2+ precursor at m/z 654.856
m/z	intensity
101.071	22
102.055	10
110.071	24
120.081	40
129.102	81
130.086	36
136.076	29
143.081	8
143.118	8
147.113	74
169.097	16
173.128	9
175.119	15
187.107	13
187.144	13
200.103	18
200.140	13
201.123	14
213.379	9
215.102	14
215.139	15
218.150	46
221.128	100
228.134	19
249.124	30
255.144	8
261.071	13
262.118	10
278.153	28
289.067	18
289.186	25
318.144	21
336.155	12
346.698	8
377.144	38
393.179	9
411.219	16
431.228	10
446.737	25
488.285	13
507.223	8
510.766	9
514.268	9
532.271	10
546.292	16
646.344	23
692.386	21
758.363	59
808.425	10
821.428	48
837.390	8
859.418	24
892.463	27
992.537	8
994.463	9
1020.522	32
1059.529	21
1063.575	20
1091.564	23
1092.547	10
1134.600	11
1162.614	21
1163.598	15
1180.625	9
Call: RFQFLEAQAAK
Certainty: secure, 99%
Alternative assignments: -
Mods: none
Calculated mass: 1307.6986 Da
Explained intensity: 48%
Bonds covered: 6 of 10
Ions assigned:
101.071	22	imm. Q
102.055	10	imm. E
110.071	24	?
120.081	40	imm. F
129.102	81	y1-18
130.086	36	y1-17
136.076	29	?
143.081	8	?
143.118	8	?
147.113	74	y1
169.097	16	?
173.128	9	?
175.119	15	?
187.107	13	?
187.144	13	?
200.103	18	?
200.140	13	y2-18
201.123	14	y2-17
213.379	9	?
215.102	14	?
215.139	15	?
218.150	46	y2
221.128	100	?
228.134	19	?
249.124	30	?
255.144	8	?
261.071	13	?
262.118	10	?
278.153	28	?
289.067	18	?
289.186	25	y3
318.144	21	?
336.155	12	?
346.698	8	b5^2
377.144	38	?
393.179	9	?
411.219	16	b6^2
431.228	10	?
446.737	25	b7^2
488.285	13	y5
507.223	8	?
510.766	9	b8^2
514.268	9	?
532.271	10	?
546.292	16	b9^2
646.344	23	precursor-17^2
692.386	21	b5
758.363	59	?
808.425	10	?
821.428	48	b6
837.390	8	?
859.418	24	?
892.463	27	b7
992.537	8	a8
994.463	9	?
1020.522	32	b8
1059.529	21	?
1063.575	20	a9
1091.564	23	b9
1092.547	10	?
1134.600	11	y10-18
1162.614	21	?
1163.598	15	?
1180.625	9	?

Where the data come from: The origin of the sample is Maribacter sp. MAR_2009_72. Recorded for this sample: strain: MAR_2009_72 (DSM 29384); material: cells; medium: HaHa_100V with 0.3 g/L casamino acids; treatment: galactose; dose: 2 g/L; time: harvest at OD600 0.25. Digestion: trypsin. Fragmentation was carried out by HCD, with Q Exactive HF as the instrument.